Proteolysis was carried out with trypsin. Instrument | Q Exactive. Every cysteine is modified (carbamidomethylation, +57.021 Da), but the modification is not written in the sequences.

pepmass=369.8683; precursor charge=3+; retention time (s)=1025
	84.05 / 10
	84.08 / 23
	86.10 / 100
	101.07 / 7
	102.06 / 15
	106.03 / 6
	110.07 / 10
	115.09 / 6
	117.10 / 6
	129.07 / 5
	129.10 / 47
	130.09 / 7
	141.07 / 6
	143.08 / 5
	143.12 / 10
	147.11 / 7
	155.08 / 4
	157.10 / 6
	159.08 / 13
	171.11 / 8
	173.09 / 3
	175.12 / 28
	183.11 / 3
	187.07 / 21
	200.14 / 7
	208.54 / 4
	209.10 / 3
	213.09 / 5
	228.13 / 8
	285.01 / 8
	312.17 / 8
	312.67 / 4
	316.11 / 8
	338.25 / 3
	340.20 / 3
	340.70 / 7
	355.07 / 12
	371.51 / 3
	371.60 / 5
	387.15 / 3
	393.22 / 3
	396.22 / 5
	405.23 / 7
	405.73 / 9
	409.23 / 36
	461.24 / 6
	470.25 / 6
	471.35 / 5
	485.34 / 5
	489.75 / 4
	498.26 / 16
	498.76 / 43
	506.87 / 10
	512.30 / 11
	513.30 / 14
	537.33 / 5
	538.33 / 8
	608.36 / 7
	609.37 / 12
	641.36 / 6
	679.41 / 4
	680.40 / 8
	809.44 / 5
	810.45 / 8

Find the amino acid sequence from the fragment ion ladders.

The precursor at m/z 369.8683, charge 3+, has a neutral mass of 1106.583 Da.

y series | from C-terminus | start H2O + H+ (19.018):
y1 175.12: +156.10 = R
y2 312.17: +137.05 = H
y3 409.23: +97.06 = P
y4 537.33: +128.10 = K
y5 608.36: +71.03 = A
y6 679.41: +71.05 = A
Gap between the last y ion and the whole peptide (MH+): 428.18 = a stretch of undetermined residues

From these steps alone: <428.18>AAKPHR.

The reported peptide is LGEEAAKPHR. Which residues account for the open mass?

428.18: LGEE, 428.191 by calculation
Calculated mass 1106.583 Da; observed 1106.583 Da.

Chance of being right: 99%
Matched peaks: 86.10 = imm. L/I; 409.23 = y3; 175.12 = y1; 84.08 = imm. K-NH3; 102.06 = imm. E; 84.05 = imm. E-H2O; 110.07 = imm. H; 143.12 = a2; 171.11 = b2; 316.11 = internal GEE; 312.17 = y2; 608.36 = y5; 537.33 = y4; 679.41 = y6; 340.20 = y6²⁺; 387.15 = internal GEEA